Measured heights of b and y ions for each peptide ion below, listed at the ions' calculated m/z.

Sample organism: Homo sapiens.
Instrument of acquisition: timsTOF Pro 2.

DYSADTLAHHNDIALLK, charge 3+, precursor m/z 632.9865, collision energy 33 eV
• 260.197 18% = y2
• 279.098 11% = b2
• 366.130 18% = b3
• 373.281 19% = y3
• 437.167 17% = b4
• 444.318 9% = y4
• 530.799 21% = y9++
• 557.402 18% = y5
• 566.317 24% = y10++
• 622.859 16% = y11++
• 653.241 13% = b6
• 673.383 41% = y12++
• 730.896 36% = y13++
• 762.839 17% = b14++
• 766.415 32% = y14++
• 786.472 12% = y7
• 809.931 100% = y15++
• 891.463 14% = y16++
• 923.531 15% = y8
• 1060.590 14% = y9
• 1131.627 11% = y10
• 1244.711 5% = y11

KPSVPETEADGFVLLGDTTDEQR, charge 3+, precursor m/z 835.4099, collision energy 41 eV
• 412.255 47% = b4
• 432.220 29% = y3
• 547.247 45% = y4
• 556.267 49% = b11++
• 574.283 41% = y10++
• 629.801 71% = b12++
• 638.351 36% = b6
• 648.295 24% = y5
• 679.335 73% = b13++
• 697.352 42% = y12++
• 735.877 46% = b14++
• 749.342 35% = y6
• 783.376 19% = y14++
• 864.369 36% = y7
• 868.441 34% = b8
• 878.444 29% = b17++
• 921.391 100% = y8
• 928.967 6% = b18++
• 939.478 18% = b9
• 1034.475 40% = y9
• 1096.521 43% = y20++
• 1111.527 27% = b11
• 1147.559 59% = y10
• 1246.627 27% = y11
• 1258.595 14% = b12
• 1357.663 28% = b13
• 1450.717 5% = y13
• 1470.747 36% = b14

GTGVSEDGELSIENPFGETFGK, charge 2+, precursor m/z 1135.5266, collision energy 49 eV
• 452.250 78% = y4
• 531.241 52% = b6
• 638.314 26% = y6
• 646.268 56% = b7
• 832.332 92% = b9
• 882.436 100% = y8
• 945.416 55% = b10
• 996.479 66% = y9
• 1125.521 62% = y10
• 1145.532 53% = b12
• 1238.605 59% = y11
• 1274.575 70% = b13
• 1325.637 39% = y12
• 1388.618 41% = b14

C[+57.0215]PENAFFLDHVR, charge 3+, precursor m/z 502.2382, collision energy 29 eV
• 274.187 26% = y2
• 387.133 36% = b3
• 393.716 31% = y6++
• 411.246 31% = y3
• 467.251 37% = y7++
• 501.176 19% = b4
• 502.769 30% = y8++
• 526.273 95% = y4
• 559.791 42% = y9++
• 572.213 83% = b5
• 616.264 19% = b10++
• 624.312 26% = y10++
• 639.357 44% = y5
• 672.838 57% = y11++
• 719.282 21% = b6
• 786.426 100% = y6
• 866.350 17% = b7
• 933.494 24% = y7
• 979.434 9% = b8
• 1004.531 38% = y8
• 1094.461 12% = b9
• 1118.574 20% = y9
• 1247.617 11% = y10

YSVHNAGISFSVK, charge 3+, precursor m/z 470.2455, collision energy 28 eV
• 333.213 75% = y3
• 480.282 32% = y4
• 530.283 80% = y10++
• 567.314 59% = y5
• 579.817 64% = y11++
• 601.273 34% = b5
• 623.333 76% = y12++
• 680.398 36% = y6
• 729.331 41% = b7
• 737.419 66% = y7
• 808.456 100% = y8
• 922.499 58% = y9

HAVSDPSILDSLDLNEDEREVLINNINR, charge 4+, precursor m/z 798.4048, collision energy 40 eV
• 289.162 16% = y2
• 304.145 15% = b6++
• 308.172 15% = b3
• 395.204 11% = b4
• 404.203 20% = b8++
• 460.745 23% = b9++
• 510.231 31% = b5
• 516.289 12% = y4
• 518.259 15% = b10++
• 561.775 16% = b11++
• 607.283 12% = b6
• 620.860 11% = y10++
• 630.332 33% = y5
• 675.830 15% = b13++
• 685.381 15% = y11++
• 694.315 61% = b7
• 742.894 13% = y12++
• 743.416 28% = y6
• 789.394 13% = b15++
• 807.400 100% = b8
• 807.416 7% = y13++
• 856.500 13% = y7
• 864.437 18% = y14++
• 920.484 5% = b9
• 920.979 7% = y15++
• 955.568 16% = y8
• 978.493 36% = y16++
• 1035.035 16% = y17++
• 1035.510 10% = b10
• 1078.551 10% = y18++
• 1084.611 12% = y9
• 1118.522 17% = b20++
• 1122.543 7% = b11
• 1136.064 40% = y19++
• 1168.056 8% = b21++
• 1192.606 24% = y20++
• 1224.598 14% = b22++
• 1235.627 5% = b12
• 1292.664 15% = y22++
• 1350.654 9% = b13
• 1369.755 6% = y11

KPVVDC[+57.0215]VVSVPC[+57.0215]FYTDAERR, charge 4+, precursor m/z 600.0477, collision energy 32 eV
• 529.257 50% = y8++
• 531.300 22% = y4
• 539.319 73% = b5
• 609.272 36% = y9++
• 646.327 24% = y5
• 657.798 100% = y10++
• 699.349 37% = b6
• 707.333 40% = y11++
• 747.374 3% = y6
• 750.849 47% = y12++
• 798.418 29% = b7
• 800.383 29% = y13++
• 897.486 18% = b8
• 929.932 32% = y15++
• 984.518 11% = b9
• 1083.587 31% = b10
• 1314.590 3% = y10

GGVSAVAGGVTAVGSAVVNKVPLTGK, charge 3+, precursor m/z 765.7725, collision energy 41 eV
• 214.119 14% = b3
• 258.163 15% = y5++
• 301.151 23% = b4
• 305.182 15% = y3
• 372.188 28% = b5
• 471.256 29% = b6
• 515.319 100% = y5
• 527.835 21% = y10++
• 542.293 12% = b7
• 599.315 12% = b8
• 606.869 21% = y12++
• 614.387 58% = y6
• 635.380 20% = y13++
• 656.336 24% = b9
• 684.914 15% = y14++
• 720.433 19% = y15++
• 742.482 8% = y7
• 755.405 7% = b10
• 770.956 16% = y16++
• 820.491 15% = y17++
• 841.465 15% = b20++
• 849.001 16% = y18++
• 856.452 17% = b11
• 856.525 15% = y8
• 877.512 26% = y19++
• 890.999 15% = b21++
• 913.031 68% = y20++
• 927.489 13% = b12
• 955.594 15% = y9
• 962.565 19% = y21++
• 998.083 11% = y22++
• 1026.558 8% = b13
• 1041.599 17% = y23++
• 1054.662 14% = y10
• 1083.579 11% = b14
• 1125.699 7% = y11
• 1212.731 13% = y12
• 1269.753 34% = y13
• 1368.821 9% = y14
• 1439.858 12% = y15
• 1639.974 2% = y17

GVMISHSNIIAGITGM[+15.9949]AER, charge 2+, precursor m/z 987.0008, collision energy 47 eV
• 304.162 83% = y2
• 401.222 60% = b4
• 488.254 85% = b5
• 680.303 73% = y6
• 712.345 54% = b7
• 826.388 44% = b8
• 921.446 62% = y9
• 939.472 100% = b9
• 1034.530 44% = y10
• 1147.614 53% = y11

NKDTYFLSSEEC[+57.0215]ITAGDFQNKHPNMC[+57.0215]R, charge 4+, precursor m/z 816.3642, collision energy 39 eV
• 335.150 43% = y2
• 339.147 99% = y5++
• 459.220 31% = b4
• 466.190 36% = y3
• 485.237 62% = b8++
• 593.275 80% = b10++
• 622.283 38% = b5
• 657.796 68% = b11++
• 666.308 28% = y10++
• 677.286 33% = y5
• 723.822 57% = y11++
• 752.333 96% = y12++
• 769.352 50% = b6
• 787.851 78% = y13++
• 814.345 52% = y6
• 838.375 100% = y14++
• 844.877 66% = b14++
• 882.436 86% = b7
• 894.917 57% = y15++
• 942.440 86% = y7
• 966.420 51% = b17++
• 969.468 55% = b8
• 974.932 53% = y16++
• 1039.454 37% = y17++
• 1039.954 23% = b18++
• 1056.483 49% = y8
• 1056.500 30% = b9
• 1103.975 54% = y18++
• 1103.984 50% = b19++
• 1147.491 36% = y19++
• 1184.541 25% = y9
• 1185.542 37% = b10
• 1191.007 45% = y20++

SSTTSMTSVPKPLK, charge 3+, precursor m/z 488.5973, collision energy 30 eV
• 260.197 52% = y2
• 357.250 87% = y3
• 435.276 63% = y8++
• 464.199 54% = b5
• 485.345 100% = y4
• 544.313 50% = y10++
• 582.397 71% = y5
• 594.836 66% = y11++
• 645.360 37% = y12++
• 681.466 50% = y6
• 768.498 22% = y7
• 869.545 80% = y8
• 1000.586 31% = y9
• 1087.618 33% = y10
• 1188.666 35% = y11

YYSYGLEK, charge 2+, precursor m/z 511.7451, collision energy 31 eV
• 389.239 34% = y3
• 446.261 100% = y4
• 609.324 36% = y5
• 696.356 55% = y6
• 747.335 51% = b6
• 859.420 38% = y7